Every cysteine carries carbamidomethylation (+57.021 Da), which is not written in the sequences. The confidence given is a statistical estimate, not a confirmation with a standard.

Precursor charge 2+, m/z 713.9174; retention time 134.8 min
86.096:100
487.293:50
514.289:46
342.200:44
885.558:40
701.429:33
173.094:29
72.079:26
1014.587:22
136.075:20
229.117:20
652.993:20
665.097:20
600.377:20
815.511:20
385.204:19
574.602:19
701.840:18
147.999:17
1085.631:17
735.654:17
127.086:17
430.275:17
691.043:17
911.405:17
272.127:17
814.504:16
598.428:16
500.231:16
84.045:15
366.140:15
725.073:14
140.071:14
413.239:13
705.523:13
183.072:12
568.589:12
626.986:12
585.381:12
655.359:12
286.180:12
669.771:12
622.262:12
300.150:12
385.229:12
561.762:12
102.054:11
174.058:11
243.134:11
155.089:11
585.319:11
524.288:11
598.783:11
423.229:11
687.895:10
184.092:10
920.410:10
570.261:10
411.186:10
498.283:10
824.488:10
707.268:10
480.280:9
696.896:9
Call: LDIAEAITLGALAR - 99%
Modified residues: none; Elemental formula: C63H111N17O20; Precursor error: +0.8 ppm; Matched intensity: 38%; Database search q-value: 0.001; From protein: succinate dehydrogenase (sdhA, I3R8D5); Specificity: one end was not made by the enzyme; Order not fixed by the main ion series: L1-D2, A11-R14
Ions assigned: E-18 immonium = 84.045; L/I immonium = 86.096; E immonium = 102.054; b(2) = 229.117; b(3) = 342.200; IAEA internal = 385.204; b(4) = 413.239; y(4) = 430.275; y(5) = 487.293; y(6) = 600.377; y(7) = 701.429; y(8) = 814.504; y(9) = 885.558; y(10) = 1014.587; y(11) = 1085.631

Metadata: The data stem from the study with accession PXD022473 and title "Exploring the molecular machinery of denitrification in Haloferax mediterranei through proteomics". Organism of origin: Haloferax mediterranei ATCC 33500. Sample conditions: strain: R-4 (ATCC 33500); material: membrane fraction (detergent micelles); genotype: wild type; treatment: anaerobic with 50 mM nitrate (denitrifying); time: 6 days anaerobic incubation; medium: 20% salt water with 0.5% yeast extract; extract: Triton X-100 solubilised membrane proteins; method: reversed-phase peptide LC, positive ESI QTOF, Auto MS/MS. Protein cleavage by trypsin. The method of fragmentation was CID.